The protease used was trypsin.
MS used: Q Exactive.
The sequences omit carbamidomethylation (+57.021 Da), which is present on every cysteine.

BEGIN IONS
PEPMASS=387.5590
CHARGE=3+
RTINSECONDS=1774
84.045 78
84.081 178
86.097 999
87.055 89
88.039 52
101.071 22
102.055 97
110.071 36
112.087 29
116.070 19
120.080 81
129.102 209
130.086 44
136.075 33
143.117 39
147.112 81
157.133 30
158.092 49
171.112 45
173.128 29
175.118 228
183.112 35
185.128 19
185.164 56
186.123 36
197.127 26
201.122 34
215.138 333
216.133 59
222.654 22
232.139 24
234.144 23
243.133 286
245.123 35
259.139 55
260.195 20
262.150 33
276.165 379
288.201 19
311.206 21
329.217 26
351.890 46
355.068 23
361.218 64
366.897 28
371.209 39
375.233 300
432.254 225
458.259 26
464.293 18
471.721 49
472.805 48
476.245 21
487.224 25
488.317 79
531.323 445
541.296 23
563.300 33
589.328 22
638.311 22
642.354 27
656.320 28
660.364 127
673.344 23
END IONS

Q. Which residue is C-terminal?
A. That is arginine (R).

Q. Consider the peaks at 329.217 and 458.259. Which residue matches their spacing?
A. Subtraction gives 129.042, which matches the residue mass of glutamate (E) (129.043).

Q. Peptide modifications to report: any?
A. No reportable modification.

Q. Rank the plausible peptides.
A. SKIETNLVTR - 0.99

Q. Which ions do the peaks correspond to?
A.
175.118	y1
276.165	y2
375.233	y3
488.317	y4
216.133	b2
329.217	b3
458.259	b4
673.344	b6
158.092	y1-NH3
259.139	y2-NH3
311.206	b3-H2O
541.296	b5-H2O
656.320	b6-NH3
84.045	imm. E-H2O
84.081	imm. K-NH3
86.097	imm. L/I
87.055	imm. N
102.055	imm. E
112.087	imm. R-NH3

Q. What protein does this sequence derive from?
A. Envoplakin a (evpla, A0A671YGU6), residues 1279 to 1288.

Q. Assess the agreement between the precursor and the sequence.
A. We calculate m/z 387.5593, so the error is -0.8 ppm.

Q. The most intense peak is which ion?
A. Peak m/z 86.097 -> imm. L/I: the immonium ion of leucine or isoleucine.

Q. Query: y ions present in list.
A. y1, y2, y3 and y4.